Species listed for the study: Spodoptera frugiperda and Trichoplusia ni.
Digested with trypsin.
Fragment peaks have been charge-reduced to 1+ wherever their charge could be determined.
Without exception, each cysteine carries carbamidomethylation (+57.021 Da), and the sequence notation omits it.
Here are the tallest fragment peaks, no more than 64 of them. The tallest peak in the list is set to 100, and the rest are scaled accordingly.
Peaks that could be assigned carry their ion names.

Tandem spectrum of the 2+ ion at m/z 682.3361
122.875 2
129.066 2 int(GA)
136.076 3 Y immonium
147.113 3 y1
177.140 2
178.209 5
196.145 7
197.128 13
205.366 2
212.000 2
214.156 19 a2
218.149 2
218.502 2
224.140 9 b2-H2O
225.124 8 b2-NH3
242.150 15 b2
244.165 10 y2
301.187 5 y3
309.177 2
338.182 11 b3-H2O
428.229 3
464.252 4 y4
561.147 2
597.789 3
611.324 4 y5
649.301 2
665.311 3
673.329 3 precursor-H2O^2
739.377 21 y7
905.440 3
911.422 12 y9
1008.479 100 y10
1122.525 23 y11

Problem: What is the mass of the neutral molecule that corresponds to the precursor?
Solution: By the relation M = (m/z − 1.00728) × 2, M is 1362.658 Da.

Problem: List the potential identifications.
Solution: {"QLNPGDGAFYGPK": "99%"}

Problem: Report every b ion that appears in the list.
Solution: b2.

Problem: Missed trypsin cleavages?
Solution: No missed cleavages.